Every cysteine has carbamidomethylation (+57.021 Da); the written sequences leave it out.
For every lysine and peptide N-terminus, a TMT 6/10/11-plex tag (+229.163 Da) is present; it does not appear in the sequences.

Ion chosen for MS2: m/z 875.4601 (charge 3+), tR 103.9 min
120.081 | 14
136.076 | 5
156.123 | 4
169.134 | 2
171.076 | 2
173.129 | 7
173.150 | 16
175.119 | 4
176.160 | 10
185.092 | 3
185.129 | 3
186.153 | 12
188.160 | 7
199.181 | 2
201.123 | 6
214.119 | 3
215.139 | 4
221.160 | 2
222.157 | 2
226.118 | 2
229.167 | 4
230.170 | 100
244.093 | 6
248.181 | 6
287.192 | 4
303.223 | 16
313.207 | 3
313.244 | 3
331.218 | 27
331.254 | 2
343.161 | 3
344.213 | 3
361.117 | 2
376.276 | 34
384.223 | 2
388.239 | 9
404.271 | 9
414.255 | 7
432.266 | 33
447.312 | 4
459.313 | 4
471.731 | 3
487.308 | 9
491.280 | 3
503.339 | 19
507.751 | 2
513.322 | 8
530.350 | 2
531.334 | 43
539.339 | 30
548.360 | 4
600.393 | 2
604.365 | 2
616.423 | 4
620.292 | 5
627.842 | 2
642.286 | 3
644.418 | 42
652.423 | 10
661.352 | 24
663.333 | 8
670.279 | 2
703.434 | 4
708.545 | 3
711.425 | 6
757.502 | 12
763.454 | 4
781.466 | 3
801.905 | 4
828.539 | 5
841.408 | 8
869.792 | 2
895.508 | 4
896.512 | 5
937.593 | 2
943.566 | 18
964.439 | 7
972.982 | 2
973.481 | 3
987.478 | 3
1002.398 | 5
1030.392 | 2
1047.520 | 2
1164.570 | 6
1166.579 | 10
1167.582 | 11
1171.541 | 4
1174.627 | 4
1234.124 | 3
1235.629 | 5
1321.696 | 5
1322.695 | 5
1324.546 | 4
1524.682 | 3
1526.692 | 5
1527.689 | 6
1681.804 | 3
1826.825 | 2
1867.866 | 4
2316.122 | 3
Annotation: none
Proposed peptides: no peptide assigned
Neutral mass: 2623.358 Da

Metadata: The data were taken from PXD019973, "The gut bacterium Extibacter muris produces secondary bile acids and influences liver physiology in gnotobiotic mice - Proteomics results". Organism(s): Mus musculus. Experimental condition: material: liver. The proteins underwent trypsin digestion. Analysis was carried out on Q Exactive HF.